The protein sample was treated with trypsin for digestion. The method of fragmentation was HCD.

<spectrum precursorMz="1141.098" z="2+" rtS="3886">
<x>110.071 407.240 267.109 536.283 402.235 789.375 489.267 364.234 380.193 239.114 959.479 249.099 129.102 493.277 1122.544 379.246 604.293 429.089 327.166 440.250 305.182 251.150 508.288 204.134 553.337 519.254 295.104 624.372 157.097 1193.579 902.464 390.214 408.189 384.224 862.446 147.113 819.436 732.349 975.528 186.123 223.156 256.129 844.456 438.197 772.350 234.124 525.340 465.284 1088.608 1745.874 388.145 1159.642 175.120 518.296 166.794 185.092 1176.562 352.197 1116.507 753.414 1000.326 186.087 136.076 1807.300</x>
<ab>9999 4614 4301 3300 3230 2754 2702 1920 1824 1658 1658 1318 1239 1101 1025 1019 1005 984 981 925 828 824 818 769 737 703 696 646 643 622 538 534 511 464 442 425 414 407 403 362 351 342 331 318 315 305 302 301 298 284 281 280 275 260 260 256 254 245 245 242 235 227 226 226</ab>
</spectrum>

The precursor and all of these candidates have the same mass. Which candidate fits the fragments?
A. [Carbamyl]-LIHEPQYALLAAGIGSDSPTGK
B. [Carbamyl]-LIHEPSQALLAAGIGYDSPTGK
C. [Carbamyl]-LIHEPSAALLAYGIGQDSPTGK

Choice C, [Carbamyl]-LIHEPSAALLAYGIGQDSPTGK. A count of matched b and y ions gives 10 for A, 10 for B and 19 for C.

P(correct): 99%
Peaks accounted for: y1 147.113, y2 204.134, y3 305.182, y4 402.235, y5 489.267, y6 604.293, y7 732.349, y8 789.375, y9 902.464, y10 959.479, y11 1122.544, y12 1193.579, b1 157.097, b3 407.240, b4 536.283, b8 862.446, b9 975.528, b10 1088.608, b11 1159.642, y2-H2O 186.123, y4-H2O 384.224, y8-NH3 772.350, y12-NH3 1176.562, a1 129.102, a3 379.246, a4 508.288, int PS 185.092, int GQ 186.087, int IH-CO 223.156, int HE-CO 239.114, int HE-H2O 249.099, int IH 251.150, int PSA 256.129, int HE 267.109, int PSAA 327.166, int IHE 380.193, int GQDS 388.145, int PSAAL 440.250, int PSAALL 553.337, imm H 110.071, imm Y 136.076